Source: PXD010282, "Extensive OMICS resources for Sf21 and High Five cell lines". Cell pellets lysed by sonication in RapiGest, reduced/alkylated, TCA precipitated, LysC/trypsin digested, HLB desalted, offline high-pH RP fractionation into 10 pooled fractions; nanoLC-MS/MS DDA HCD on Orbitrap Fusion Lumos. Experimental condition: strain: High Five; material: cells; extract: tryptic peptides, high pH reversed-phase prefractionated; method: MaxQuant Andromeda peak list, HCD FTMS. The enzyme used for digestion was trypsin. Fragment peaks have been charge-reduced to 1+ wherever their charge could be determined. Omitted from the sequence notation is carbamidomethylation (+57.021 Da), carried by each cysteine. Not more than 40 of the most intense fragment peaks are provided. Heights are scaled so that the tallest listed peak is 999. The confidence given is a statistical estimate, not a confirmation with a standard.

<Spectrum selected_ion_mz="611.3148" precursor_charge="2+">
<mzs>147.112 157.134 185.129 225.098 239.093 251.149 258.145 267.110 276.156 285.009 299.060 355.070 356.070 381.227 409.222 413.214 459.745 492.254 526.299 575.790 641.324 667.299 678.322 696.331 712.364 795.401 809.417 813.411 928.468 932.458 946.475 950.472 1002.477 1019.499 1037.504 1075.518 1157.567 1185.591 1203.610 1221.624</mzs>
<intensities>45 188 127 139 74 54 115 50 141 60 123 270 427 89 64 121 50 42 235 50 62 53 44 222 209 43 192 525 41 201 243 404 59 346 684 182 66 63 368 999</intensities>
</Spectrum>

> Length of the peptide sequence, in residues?
11 residues long.

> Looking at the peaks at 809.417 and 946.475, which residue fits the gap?
Observed difference: 137.058. Matching residue: histidine (H). Residue mass: 137.059.

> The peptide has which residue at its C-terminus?
K, lysine.

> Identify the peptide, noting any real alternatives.
1. ALSHTADLHEK, probability 0.99

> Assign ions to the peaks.
1221.624  parent
1037.504  y9
813.411  y7
950.472  y8
1019.499  y9-H2O
946.475  b9
526.299  y4
696.331  b7
712.364  y6
932.458  y8-H2O
809.417  b8
157.134  a2
1075.518  b10
276.156  y2
225.098  internal SH
185.129  b2
413.214  y3
258.145  y2-H2O
381.227  a4
409.222  b4
641.324  y5
251.149  internal LH
267.110  internal HE
147.112  y1
678.322  b7-H2O
795.401  y7-H2O
492.254  b5-H2O
928.468  b9-H2O